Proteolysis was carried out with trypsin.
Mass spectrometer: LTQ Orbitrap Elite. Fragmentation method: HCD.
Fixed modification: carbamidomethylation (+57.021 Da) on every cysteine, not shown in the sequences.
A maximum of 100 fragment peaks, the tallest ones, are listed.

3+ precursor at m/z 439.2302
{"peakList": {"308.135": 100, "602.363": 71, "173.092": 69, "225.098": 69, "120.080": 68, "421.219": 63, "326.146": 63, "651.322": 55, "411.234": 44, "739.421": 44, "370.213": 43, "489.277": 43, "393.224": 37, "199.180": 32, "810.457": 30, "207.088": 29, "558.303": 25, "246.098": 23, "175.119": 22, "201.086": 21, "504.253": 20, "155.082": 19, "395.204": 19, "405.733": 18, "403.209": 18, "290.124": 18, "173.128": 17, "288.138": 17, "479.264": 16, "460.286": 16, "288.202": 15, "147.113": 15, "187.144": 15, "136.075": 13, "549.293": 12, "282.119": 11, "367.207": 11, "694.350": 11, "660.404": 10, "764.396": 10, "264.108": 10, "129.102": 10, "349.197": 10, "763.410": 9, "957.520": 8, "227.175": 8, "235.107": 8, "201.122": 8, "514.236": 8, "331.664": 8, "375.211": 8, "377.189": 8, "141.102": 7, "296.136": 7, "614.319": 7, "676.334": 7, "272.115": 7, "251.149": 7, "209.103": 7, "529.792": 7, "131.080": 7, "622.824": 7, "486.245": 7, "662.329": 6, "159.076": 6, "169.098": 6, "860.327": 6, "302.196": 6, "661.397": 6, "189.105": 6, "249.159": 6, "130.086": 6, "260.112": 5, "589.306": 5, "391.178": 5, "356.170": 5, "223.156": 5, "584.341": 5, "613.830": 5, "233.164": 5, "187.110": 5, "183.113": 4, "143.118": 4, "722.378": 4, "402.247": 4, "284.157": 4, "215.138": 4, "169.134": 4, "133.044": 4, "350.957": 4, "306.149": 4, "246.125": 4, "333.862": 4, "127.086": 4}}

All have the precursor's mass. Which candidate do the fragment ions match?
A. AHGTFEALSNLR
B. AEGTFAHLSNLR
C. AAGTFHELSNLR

B (AEGTFAHLSNLR).

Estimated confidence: almost certain
Peak labels:
120.080 F immonium
173.092 a2
175.119 y1
201.086 b2
288.202 y2
356.170 internal FAH
370.213 y6++
402.247 y3
405.733 y7++
479.264 y8++
489.277 y4
529.792 y9++
549.293 y10-H2O++
558.303 y10++
584.341 y5-H2O
602.363 y5
614.319 y11-NH3++
622.824 y11++
739.421 y6
810.457 y7
957.520 y8